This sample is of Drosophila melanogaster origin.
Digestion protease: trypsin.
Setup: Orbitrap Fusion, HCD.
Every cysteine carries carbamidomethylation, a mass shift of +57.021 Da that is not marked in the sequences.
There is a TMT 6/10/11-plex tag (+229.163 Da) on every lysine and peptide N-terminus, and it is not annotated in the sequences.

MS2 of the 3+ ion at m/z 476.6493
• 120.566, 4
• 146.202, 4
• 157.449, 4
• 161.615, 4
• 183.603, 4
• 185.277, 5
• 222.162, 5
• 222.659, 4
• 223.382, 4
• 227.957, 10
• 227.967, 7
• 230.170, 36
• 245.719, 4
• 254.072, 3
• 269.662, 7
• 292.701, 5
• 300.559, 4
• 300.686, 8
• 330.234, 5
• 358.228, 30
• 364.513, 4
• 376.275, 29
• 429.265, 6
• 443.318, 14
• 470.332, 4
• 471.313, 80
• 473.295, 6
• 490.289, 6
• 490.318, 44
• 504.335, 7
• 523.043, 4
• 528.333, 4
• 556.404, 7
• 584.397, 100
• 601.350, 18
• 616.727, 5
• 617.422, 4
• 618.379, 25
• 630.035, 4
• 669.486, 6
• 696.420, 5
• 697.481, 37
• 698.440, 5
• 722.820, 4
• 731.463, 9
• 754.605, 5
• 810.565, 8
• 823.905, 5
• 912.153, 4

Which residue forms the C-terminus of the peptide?
K, that is, lysine.

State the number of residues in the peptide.
8 residues long.

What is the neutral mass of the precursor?
The m/z less the proton mass (1.00728), all multiplied by 3, is 1426.926 Da.

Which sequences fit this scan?
QILILQNK, 99%

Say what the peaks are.
376.28: y1+ +K
490.32: y2+ +N
618.38: y3+ +Q
731.46: y4+ +L
358.23: b1+ +Q
471.31: b2+ +I
584.40: b3+ +L
697.48: b4+ +I
810.57: b5+ +L
473.30: y2-NH3+
601.35: y3-NH3+
330.23: a1+
443.32: a2+
556.40: a3+
669.49: a4+
230.17: cleaved tag

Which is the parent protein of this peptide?
Eukaryotic translation initiation factor 2 subunit 3 (eIF2gamma, Q24208), residues 183 to 190.